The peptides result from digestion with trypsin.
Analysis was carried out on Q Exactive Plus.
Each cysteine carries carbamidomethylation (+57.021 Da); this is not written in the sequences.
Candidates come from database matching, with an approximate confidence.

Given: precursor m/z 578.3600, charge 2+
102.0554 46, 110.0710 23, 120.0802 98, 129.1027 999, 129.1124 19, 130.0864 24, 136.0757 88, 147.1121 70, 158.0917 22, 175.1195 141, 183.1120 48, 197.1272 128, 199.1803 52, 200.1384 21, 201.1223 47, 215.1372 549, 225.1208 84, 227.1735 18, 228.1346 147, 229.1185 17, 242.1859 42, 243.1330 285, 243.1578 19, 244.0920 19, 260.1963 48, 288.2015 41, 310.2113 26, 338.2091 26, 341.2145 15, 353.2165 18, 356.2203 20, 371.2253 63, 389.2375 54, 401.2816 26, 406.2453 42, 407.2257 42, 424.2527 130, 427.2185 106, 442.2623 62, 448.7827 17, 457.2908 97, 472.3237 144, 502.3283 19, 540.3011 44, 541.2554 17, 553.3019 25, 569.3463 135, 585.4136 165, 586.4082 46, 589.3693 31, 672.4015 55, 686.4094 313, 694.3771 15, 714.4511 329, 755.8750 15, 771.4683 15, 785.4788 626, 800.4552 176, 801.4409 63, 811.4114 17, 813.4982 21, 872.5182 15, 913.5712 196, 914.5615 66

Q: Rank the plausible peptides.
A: ELKAELALLR
P(correct): 99%
Alternative assignments: none

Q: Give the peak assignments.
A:
175.1195 → y1
288.2015 → y2
401.2816 → y3
472.3237 → y4
585.4136 → y5
714.4511 → y6
785.4788 → y7
913.5712 → y8
457.2908 → y8++
243.1330 → b2
371.2253 → b3
442.2623 → b4
158.0917 → y1-NH3
448.7827 → y8-NH3++
225.1208 → b2-H2O
353.2165 → b3-H2O
424.2527 → b4-H2O
553.3019 → b5-H2O
102.0554 → a1
215.1372 → a2
569.3463 → precursor-H2O++
199.1803 → internal LL-CO
200.1384 → internal KA
227.1735 → internal LL
242.1859 → internal LK
129.1124 → imm(R)

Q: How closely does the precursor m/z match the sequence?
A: m/z calculated: 578.3584. Resulting error: +2.7 ppm.

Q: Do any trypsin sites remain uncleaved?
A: 1 in total, after K3.